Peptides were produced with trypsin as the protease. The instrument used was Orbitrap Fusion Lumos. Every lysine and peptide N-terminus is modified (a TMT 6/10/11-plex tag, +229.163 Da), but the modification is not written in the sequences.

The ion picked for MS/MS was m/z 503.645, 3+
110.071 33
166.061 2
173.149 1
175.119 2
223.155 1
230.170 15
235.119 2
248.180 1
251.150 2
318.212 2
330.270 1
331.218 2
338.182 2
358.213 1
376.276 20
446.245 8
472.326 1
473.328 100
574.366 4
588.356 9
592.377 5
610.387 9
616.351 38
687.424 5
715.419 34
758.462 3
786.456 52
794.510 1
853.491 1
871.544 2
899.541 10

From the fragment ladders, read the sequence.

The precursor is at m/z 503.645, its charge is 3+, and its neutral mass is 1507.913 Da.

y series, reading in from the C-terminus, initial value water plus a proton (19.018):
y1 376.276: +357.258 = K(+229.16)
y2 473.328: +97.052 = P
y3 610.387: +137.059 = H
y5 794.510: +184.123 = a gap that could be A + L/I
From the final y ion to the whole peptide (MH+): 714.41 = a gap that this step does not resolve

In the b series, reading runs from the N-terminus and begins at a proton (1.007):
b1 331.218: +330.211 = T with the terminal +229.16
b2 446.245: +115.027 = D
b4 616.351: +170.106 = a gap that could be A + V, or G + L/I
b5 715.419: +99.068 = V
b6 786.456: +71.037 = A
b7 899.541: +113.085 = L/I
Final b -> MH+ less water: 591.37 = a gap that this step does not resolve

That gives TD[170.106 Da]VALHPK; these steps do not settle the rest. Read L as L or I.

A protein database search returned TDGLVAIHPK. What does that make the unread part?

GL accounts for the 170.106 gap (calc. 170.106).
Peptide mass: 1507.913 Da (calculated).

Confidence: firm
Annotated peaks: immonium H 110.071; int(IH-28) 223.155; cleaved tag 230.170; int(HP) 235.119; int(IH) 251.150; b1 331.218; y1 376.276; b2 446.245; y2 473.328; a4 588.356; y3-18 592.377; y3 610.387; b4 616.351; a5 687.424; b5 715.419; a6 758.462; b6 786.456; y5 794.510; a7 871.544; b7 899.541